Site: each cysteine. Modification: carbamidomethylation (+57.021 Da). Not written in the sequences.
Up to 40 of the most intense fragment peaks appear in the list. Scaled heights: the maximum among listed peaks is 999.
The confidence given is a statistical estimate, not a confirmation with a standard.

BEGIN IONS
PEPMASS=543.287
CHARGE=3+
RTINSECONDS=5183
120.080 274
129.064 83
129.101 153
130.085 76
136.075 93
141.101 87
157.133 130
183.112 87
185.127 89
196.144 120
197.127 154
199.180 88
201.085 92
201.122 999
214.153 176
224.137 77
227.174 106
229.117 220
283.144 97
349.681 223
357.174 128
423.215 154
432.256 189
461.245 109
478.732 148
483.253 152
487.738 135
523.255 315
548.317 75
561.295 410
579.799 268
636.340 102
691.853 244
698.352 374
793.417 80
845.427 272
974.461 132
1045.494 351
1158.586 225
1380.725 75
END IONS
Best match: DLQILAEFHEK[Formyl]TR
Est. probability: 0.80
Other possibilities: DLQILAEFHEKT[Formyl]R 0.10; something unlisted 0.10
Explained peaks (first sequence): 201.12 a2; 561.30 y4; 698.35 y5; 1045.49 y8; 523.26 y8^2; 120.08 imm(F); 845.43 y6; 579.80 y9^2; 691.85 y11-NH3^2; 1158.59 y9; 349.68 y5^2; 229.12 b2; 432.26 y3; 423.22 y6^2; 478.73 y7-H2O^2; 487.74 y7^2; 974.46 y7; 157.13 internal LA-CO; 357.17 b3; 227.17 internal IL; 636.34 y10^2; 201.09 internal AE; 185.13 internal LA; 199.18 internal IL-CO

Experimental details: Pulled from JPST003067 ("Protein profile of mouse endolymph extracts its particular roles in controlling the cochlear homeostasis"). Sample source (organism): Mus musculus. Recorded for this sample: strain: C57BL/6J. The peptides result from digestion with trypsin. What were the spectra measured on? Q Exactive.